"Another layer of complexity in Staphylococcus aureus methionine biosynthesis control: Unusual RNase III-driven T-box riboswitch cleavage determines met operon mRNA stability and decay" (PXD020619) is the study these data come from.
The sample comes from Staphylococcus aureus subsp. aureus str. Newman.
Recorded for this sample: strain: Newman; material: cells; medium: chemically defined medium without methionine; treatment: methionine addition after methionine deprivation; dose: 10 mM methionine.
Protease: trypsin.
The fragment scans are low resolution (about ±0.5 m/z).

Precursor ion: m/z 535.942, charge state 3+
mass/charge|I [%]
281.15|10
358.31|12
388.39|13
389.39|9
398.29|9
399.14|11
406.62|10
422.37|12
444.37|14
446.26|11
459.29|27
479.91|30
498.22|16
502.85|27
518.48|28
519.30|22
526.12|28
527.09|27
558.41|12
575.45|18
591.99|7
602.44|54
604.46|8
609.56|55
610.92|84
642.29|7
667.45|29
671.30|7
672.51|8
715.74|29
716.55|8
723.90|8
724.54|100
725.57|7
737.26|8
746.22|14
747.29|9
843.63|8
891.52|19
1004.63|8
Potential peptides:
* VQQYEDQIINDLK | highly likely
Molecular formula: C70H112N18O25
Calculated monoisotopic mass: 1604.8046 Da
Source protein: Putative dipeptidase SAV1751 (SAV1751, Q7A2R1)
Position in protein: 6-18
Organism: Staphylococcus aureus
Precursor neutral mass: 1604.804 Da
Peak labels:
mz,ion
358.31,y6²⁺ or y3-NH3
422.37,y7²⁺
446.26,b7²⁺
479.91,y8²⁺
502.85,b8²⁺
602.44,y5
843.63,y7
891.52,b7
1004.63,b8